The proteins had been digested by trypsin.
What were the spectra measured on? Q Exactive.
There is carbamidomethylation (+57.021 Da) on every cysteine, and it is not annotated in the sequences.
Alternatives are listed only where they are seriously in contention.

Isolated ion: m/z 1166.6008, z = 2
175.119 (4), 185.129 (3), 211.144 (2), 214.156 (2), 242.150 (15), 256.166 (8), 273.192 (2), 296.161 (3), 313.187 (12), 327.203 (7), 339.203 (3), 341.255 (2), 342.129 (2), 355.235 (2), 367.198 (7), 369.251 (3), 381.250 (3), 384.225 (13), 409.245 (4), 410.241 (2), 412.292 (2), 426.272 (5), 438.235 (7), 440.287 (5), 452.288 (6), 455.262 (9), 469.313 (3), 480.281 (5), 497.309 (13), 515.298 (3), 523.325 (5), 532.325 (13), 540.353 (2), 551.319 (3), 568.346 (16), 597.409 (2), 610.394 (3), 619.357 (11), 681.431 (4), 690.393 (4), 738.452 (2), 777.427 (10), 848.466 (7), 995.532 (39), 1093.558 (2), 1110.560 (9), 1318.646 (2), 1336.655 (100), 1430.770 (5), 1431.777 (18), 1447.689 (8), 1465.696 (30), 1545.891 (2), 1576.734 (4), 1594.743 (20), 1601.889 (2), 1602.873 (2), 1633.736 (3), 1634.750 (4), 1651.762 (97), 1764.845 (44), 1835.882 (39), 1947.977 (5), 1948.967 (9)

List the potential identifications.
AAIQLALGEEPEDFASASPFLR
ID confidence: very strong

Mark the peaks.
y1 (175.119), y4 (532.325), y5 (619.357), y6 (690.393), y7 (777.427), y8 (848.466), y9 (995.532), y10 (1110.560), y12 (1336.655), y13 (1465.696), y14 (1594.743), y15 (1651.762), y16 (1764.845), y17 (1835.882), y18 (1948.967), b3 (256.166), b4 (384.225), b5 (497.309), b6 (568.346), b7 (681.431), b8 (738.452), y4-17 (515.298), y12-18 (1318.646), y13-18 (1447.689), y14-18 (1576.734), y15-17 (1634.750), b4-17 (367.198), b5-17 (480.281), b6-17 (551.319), a5 (469.313), a6 (540.353), AI internal (185.129), IQ-28 internal (214.156), IQ internal (242.150), AIQ internal (313.187), PED internal (342.129), IQL internal (355.235), AIQL internal (426.272)

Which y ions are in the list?
y1, y4, y5, y6, y7, y8, y9, y10, y12, y13, y14, y15, y16, y17 and y18.